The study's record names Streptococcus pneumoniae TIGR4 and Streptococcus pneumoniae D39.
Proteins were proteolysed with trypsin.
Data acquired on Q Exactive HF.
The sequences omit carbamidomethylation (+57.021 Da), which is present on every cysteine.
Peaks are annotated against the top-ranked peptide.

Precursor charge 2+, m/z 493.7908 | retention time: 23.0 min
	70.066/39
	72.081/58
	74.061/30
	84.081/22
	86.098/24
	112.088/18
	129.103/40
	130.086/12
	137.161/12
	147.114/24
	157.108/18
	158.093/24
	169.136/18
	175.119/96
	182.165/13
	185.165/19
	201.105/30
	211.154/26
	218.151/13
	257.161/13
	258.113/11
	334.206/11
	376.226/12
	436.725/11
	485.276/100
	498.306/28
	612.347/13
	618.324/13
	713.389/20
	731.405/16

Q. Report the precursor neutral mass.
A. 985.567 Da, the result of (m/z minus 1.00728) times 2.

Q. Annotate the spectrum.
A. y1+ +R at 175.12 | y5+ at 618.32 | y6+ +I at 731.41 | b4+ at 498.31 | b5+ +N at 612.35 | b6+ +T at 713.39 | y1-H2O+ at 157.11 | y1-NH3+ at 158.09 | y2-NH3+ at 257.16 | precursor-NH3++ at 485.28 | immonium V at 72.08 | immonium T at 74.06 | immonium L/I at 86.10 | immonium R-NH3 at 112.09

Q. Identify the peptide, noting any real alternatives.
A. RVIENTVR
Match confidence: near certain

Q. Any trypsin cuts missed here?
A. 1 missed, following R1.

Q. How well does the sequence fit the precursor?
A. theoretical_mz=493.7907; error=+0.2 ppm.